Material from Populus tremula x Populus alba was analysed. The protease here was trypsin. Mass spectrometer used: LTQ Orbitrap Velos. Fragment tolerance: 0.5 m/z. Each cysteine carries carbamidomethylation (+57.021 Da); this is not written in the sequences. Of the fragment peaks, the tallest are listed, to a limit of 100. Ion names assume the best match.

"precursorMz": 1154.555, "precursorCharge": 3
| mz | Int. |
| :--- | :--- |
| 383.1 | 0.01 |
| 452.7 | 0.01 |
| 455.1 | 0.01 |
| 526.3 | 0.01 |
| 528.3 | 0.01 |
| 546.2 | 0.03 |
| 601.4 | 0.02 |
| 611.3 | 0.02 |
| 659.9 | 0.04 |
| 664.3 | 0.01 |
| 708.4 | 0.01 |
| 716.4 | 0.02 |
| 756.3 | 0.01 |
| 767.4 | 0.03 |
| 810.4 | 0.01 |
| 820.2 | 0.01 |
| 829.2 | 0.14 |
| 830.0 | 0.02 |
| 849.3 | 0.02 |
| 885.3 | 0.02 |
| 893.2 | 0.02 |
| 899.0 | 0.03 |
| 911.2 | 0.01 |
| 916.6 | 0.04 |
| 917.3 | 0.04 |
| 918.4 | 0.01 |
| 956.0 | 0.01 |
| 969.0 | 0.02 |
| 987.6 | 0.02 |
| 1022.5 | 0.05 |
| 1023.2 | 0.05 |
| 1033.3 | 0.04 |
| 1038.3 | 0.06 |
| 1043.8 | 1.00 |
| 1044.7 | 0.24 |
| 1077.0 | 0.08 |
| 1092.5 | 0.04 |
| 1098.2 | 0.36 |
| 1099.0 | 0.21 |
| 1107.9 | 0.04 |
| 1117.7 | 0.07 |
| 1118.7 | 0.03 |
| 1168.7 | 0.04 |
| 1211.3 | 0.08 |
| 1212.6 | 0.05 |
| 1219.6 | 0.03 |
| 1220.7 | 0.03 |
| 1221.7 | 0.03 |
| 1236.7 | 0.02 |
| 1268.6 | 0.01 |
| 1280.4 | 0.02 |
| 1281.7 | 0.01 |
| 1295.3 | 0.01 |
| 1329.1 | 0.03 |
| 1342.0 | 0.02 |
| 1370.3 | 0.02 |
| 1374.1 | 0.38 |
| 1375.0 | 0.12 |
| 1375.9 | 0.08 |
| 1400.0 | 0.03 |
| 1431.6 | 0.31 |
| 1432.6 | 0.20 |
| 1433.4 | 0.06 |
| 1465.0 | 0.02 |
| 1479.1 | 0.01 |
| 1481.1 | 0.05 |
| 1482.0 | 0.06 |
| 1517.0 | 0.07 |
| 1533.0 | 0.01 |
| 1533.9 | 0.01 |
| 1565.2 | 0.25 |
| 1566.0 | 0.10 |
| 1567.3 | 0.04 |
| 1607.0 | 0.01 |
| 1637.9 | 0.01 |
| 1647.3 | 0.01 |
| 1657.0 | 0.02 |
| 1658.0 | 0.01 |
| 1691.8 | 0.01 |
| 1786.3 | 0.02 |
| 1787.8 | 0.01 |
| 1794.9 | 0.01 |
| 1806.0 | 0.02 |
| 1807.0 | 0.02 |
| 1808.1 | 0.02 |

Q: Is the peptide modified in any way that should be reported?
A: Yes, the peptide carries oxidation on M15.

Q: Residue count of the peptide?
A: Peptide length = 31 residues.

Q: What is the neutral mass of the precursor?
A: By the relation M = (m/z − 1.00728) × 3, M is 3460.643 Da.

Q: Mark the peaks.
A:
ion	m/z
b6	601.4
y11++	659.9
y6	767.4
y14++	829.2
y15++	893.2
y8	1033.3
y28+++	1043.8
y29+++	1098.2
y21++	1211.3
y10	1219.6
y24++	1374.1
y12 or y25++	1431.6
y28++	1565.2
y14	1657.0
y14 isotope	1658.0
b17	1806.0
b17 isotope	1807.0

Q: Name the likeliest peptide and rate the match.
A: GIYPAVDPLDSTSTM[Oxidation]LQPQIVGEEHYETAQR
ID confidence: near certain

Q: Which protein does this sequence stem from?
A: ATP synthase subunit beta, chloroplastic (atpB, A4GYR7, Populus trichocarpa), residues 360 to 390 (shared; other genes: 6).

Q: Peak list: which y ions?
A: y6, y8, y10, y11, y14, y15, y21, y24, y28 and y29.